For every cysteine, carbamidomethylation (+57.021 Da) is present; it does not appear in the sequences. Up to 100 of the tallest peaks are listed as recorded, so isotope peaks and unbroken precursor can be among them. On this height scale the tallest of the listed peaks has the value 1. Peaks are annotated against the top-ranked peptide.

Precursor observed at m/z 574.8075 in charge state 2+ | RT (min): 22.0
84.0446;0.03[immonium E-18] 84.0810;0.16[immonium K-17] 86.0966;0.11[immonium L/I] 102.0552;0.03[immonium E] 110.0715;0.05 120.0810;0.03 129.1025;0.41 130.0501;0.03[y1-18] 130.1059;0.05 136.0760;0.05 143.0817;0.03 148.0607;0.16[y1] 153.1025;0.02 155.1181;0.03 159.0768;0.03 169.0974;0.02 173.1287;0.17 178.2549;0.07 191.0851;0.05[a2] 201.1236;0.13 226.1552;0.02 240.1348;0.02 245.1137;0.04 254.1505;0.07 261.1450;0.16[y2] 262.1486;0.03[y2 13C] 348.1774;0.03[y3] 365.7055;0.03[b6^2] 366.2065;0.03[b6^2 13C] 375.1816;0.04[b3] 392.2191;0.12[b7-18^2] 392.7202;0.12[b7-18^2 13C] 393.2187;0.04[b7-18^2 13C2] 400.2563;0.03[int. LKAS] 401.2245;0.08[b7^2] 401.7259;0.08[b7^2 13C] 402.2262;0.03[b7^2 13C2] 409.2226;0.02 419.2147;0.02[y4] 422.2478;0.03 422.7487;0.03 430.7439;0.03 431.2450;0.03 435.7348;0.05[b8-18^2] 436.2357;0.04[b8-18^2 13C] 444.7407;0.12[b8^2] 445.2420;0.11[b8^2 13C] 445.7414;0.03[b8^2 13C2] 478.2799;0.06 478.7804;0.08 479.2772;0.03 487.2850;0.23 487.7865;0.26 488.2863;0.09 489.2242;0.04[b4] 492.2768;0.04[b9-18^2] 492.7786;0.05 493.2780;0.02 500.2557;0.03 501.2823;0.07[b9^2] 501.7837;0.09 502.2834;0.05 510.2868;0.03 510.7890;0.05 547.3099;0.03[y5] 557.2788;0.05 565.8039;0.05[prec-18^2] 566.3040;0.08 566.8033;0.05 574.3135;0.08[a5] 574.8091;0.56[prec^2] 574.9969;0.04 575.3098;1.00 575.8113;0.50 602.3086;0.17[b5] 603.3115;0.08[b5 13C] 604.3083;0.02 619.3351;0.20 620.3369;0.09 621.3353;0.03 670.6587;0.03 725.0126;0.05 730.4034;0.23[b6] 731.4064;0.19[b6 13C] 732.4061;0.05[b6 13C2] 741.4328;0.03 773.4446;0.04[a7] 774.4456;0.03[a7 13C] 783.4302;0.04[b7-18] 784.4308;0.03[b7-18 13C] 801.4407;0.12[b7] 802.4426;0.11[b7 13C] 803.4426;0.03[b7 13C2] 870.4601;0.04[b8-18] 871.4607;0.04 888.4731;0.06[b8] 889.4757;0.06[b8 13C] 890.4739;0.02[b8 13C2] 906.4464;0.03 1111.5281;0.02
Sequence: SMRNLKASLE (confidence 99%)
Modifications: none; Elemental formula: C47H85N15O16S; Error: -1.3 ppm; Backbone bonds with an ion: 7 of 9; Protein match: Keratin, type I cytoskeletal 18 (KRT18, P05783); Residues: 312-321

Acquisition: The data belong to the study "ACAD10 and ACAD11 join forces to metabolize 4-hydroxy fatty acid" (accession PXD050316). Taxon: Homo sapiens. Sample conditions: material: cell lysate affinity pull-down; extract: anti-HA pull-down. Digestion protease: Glu-C. MS2 spectra: HCD, acquired on Orbitrap Fusion Lumos.